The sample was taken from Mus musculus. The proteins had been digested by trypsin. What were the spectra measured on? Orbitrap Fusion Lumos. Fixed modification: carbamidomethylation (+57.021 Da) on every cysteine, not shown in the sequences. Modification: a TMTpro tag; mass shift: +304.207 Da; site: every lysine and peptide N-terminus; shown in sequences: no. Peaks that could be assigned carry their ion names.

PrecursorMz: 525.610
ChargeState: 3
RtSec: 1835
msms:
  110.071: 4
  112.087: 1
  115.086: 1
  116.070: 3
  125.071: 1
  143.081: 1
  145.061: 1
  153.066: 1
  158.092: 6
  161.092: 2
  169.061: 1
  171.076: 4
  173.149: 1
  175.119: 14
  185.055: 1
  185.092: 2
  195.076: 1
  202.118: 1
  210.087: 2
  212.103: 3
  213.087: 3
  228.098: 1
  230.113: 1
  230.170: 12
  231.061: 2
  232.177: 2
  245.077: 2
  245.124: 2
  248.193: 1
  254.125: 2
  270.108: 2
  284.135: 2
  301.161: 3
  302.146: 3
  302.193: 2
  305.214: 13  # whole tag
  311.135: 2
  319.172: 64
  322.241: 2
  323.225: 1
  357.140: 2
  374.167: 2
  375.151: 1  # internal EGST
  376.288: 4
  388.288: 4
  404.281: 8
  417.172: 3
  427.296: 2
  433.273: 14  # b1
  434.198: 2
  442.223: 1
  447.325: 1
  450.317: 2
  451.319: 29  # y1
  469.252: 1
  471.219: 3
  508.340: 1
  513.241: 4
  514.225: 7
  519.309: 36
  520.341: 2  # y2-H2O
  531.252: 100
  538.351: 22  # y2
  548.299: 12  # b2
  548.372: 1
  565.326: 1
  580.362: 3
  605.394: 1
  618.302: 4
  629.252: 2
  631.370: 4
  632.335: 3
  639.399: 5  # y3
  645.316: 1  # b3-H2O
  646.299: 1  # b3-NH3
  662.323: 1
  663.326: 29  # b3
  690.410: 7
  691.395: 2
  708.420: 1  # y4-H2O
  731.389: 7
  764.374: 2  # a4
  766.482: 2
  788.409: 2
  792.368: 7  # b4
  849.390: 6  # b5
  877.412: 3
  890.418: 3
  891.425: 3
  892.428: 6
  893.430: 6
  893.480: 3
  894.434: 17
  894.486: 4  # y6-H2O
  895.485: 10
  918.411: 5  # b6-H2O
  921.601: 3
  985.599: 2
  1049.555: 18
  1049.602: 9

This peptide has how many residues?
The peptide is 9 residues long.

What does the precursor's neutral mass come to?
The m/z less the proton mass (1.00728), all multiplied by 3, is 1573.808 Da.

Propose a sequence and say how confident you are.
QDDEGSTSK (99%)